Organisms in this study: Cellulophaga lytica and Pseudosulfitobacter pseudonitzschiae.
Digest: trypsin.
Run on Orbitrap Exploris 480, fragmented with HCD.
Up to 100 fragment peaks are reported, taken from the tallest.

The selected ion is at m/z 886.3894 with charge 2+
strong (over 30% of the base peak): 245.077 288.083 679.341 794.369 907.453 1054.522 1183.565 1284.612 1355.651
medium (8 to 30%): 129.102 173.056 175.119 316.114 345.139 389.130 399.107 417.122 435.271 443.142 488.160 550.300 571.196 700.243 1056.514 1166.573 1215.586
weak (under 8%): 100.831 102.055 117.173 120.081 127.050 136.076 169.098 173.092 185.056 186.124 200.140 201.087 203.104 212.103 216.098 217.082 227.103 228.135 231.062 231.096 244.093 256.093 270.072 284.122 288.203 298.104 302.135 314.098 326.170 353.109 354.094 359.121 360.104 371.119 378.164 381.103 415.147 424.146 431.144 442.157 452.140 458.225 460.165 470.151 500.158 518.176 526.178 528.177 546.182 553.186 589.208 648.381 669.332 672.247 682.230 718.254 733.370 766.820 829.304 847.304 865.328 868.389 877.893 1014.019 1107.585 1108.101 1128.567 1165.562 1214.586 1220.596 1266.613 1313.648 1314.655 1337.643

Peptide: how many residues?
Number of residues: 15.

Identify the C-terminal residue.
Arginine, i.e. R.

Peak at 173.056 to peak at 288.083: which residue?
A difference of 115.027 is observed; it matches aspartate (D), residue mass 115.027.

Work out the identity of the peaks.
175.119 y1; 288.203 y2; 435.271 y3; 550.300 y4; 679.341 y5; 794.369 y6; 907.453 y7; 1054.522 y8; 1183.565 y9; 1284.612 y10; 1355.651 y11; 173.056 b2; 288.083 b3; 417.122 b4; 488.160 b5; 589.208 b6; 718.254 b7; 865.328 b8; 1165.562 y9-H2O; 1266.613 y10-H2O; 1337.643 y11-H2O; 270.072 b3-H2O; 470.151 b5-H2O; 571.196 b6-H2O; 700.243 b7-H2O; 847.304 b8-H2O; 389.130 a4; 460.165 a5; 173.092 int(AT); 201.087 int(EA); 203.104 int(TE-CO); 217.082 int(DE-CO); 231.062 int(DD); 231.096 int(TE); 245.077 int(DE); 284.122 int(EAT-H2O); 298.104 int(DEA-H2O); 302.135 int(EAT); 316.114 int(DEA); 360.104 int(DDE); 378.164 int(TEF); 431.144 int(DDEA); 102.055 E immonium; 120.081 F immonium; 1166.573 y9-H2O 13C

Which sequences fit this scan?
1) GDDEATEFIDEDFLR: near certain, 99%

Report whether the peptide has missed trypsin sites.
The peptide contains none.

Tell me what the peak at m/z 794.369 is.
The identity of the m/z 794.369 peak is y6: the last 6 residues (DEDFLR), charge 1+.